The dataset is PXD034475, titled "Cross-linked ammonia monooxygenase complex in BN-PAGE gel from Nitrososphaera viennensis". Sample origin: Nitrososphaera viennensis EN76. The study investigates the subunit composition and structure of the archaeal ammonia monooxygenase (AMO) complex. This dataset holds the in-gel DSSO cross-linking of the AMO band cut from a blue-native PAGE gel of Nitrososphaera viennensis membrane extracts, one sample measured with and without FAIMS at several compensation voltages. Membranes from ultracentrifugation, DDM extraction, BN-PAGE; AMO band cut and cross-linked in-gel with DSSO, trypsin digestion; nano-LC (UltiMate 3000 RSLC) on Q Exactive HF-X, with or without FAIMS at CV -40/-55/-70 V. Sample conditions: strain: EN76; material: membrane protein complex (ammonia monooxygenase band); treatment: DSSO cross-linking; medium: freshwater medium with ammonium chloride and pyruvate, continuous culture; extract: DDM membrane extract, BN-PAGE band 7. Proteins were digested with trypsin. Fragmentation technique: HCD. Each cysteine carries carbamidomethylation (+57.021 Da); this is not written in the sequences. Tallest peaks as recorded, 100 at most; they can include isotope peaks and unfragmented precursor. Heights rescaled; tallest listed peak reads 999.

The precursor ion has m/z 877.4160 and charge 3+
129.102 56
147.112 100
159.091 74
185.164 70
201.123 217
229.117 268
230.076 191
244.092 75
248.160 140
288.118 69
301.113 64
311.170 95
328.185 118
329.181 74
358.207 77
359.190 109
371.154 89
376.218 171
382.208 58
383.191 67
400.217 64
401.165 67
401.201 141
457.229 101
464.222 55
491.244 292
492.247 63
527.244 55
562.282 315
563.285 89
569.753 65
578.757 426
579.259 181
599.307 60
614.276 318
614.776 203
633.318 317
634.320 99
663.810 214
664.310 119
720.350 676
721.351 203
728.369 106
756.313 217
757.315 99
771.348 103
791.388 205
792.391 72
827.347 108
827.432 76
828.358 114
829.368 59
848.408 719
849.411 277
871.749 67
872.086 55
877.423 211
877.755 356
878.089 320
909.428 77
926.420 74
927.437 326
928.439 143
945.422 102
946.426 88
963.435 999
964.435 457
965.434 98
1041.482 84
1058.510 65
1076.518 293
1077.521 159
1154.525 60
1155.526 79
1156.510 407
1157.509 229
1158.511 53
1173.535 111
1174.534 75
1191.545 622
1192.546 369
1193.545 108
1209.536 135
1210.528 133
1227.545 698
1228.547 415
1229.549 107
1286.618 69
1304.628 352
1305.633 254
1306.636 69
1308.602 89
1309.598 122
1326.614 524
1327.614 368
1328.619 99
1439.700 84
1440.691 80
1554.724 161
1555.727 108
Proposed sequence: unidentified